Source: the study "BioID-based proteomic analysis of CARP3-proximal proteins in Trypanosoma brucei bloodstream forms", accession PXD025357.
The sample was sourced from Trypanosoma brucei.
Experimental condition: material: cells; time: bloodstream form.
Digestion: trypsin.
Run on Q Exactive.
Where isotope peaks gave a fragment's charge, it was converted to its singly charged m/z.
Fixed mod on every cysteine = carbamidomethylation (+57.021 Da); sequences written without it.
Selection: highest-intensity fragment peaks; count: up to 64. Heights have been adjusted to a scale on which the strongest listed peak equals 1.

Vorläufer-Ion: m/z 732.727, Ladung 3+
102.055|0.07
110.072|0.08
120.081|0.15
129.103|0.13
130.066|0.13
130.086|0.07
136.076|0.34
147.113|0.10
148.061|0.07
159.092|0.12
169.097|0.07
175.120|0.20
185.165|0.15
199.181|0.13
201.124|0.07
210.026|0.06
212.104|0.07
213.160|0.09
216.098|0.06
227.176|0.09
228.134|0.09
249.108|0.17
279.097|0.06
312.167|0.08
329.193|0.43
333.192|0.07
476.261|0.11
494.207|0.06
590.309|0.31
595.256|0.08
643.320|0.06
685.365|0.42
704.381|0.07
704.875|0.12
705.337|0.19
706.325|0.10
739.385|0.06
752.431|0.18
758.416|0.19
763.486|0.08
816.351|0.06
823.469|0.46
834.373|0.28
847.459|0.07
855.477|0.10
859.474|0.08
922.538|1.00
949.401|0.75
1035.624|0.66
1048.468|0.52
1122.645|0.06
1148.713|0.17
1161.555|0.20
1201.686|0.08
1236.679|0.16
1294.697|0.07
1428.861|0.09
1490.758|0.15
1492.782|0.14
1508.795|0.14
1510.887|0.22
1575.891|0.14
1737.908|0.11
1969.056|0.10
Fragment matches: y1 +R 175.120, y3 +PG 329.193, y4 +F 476.261, y5 +N 590.309, y6 +D 705.337, y7 +E 834.373, y8 +D 949.401, y9 +V 1048.468, y10 +L 1161.555, b7 752.431, b8 +A 823.469, b9 +V 922.538, b10 +I 1035.624, b11 +L 1148.713, y3-NH3 312.167, b2-NH3 169.097, VI-CO internal 185.165, IL-CO internal 199.181, VI internal 213.160, IL internal 227.176, IN internal 228.134, Imm-E 102.055, Imm-F 120.081
Top hit: KGLPINEAVILVDEDNFPGR [99%]
Molecular formula: C98H158N26O31 | Calculated mass: 2195.1586 Da | Backbone bonds with an ion: 12 of 19 | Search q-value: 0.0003 | Precursor neutral mass: 2195.159 Da | Stretches of unproven order: K1-E7, P18-G19